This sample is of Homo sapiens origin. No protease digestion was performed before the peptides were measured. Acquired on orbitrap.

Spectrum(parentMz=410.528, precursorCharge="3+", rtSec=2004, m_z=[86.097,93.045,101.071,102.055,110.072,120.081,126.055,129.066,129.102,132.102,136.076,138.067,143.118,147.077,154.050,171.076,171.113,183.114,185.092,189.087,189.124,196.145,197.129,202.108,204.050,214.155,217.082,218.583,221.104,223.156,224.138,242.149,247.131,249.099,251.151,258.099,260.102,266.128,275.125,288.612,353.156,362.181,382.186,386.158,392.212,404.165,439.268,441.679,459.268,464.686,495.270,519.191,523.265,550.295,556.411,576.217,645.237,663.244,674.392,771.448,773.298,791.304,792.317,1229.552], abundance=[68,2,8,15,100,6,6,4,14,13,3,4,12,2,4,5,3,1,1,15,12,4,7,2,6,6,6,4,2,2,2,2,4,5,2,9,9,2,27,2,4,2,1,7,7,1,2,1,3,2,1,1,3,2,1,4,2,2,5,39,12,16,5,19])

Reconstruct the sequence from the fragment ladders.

Precursor (3+) at m/z 410.528: neutral mass 1228.562 Da.

y ions: C-terminus first, starting mass water plus a proton (19.018):
y1 132.102: +113.084 = L/I
y2 189.124: +57.022 = G
y4 439.268: +250.144 = a gap that may be H + L/I (this step gives no order)
From: last y ion; to: whole peptide (MH+); difference: 790.30 = a stretch that the mass alone does not identify

b series, N-terminal residue first, counted from a proton (1.007):
b2 275.125: +274.118 = a mass that would fit H + H
b3 404.165: +129.040 = E
b4 519.191: +115.026 = D
b5 576.217: +57.026 = G
b6 663.244: +87.027 = S
b7 791.304: +128.060 = Q

So far the sequence reads (274.118 Da)EDGSQ(250.144 Da)GL, with masses in place of the unread parts. Any L could be I.

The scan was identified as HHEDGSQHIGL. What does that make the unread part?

HH weighs 274.118, for the gap of 274.118.
HI weighs 250.143, for the gap of 250.144.
The whole peptide comes to 1228.558 Da, against 1228.562 measured.

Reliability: 0.99
Ion assignments: 86.097 imm L/I; 101.071 imm Q; 102.055 imm E; 110.072 imm H; 132.102 y(1); 138.067 b(2) 2+; 171.113 y(2)-H2O; 189.124 y(2); 223.156 internal HI-CO; 247.131 a(2); 251.151 internal HI; 260.102 b(4) 2+; 275.125 b(2); 288.612 b(5) 2+; 353.156 internal SQH; 386.158 b(3)-H2O; 404.165 b(3); 439.268 y(4); 464.686 b(8) 2+; 519.191 b(4); 550.295 y(5)-NH3; 576.217 b(5); 645.237 b(6)-H2O; 663.244 b(6); 773.298 b(7)-H2O; 791.304 b(7)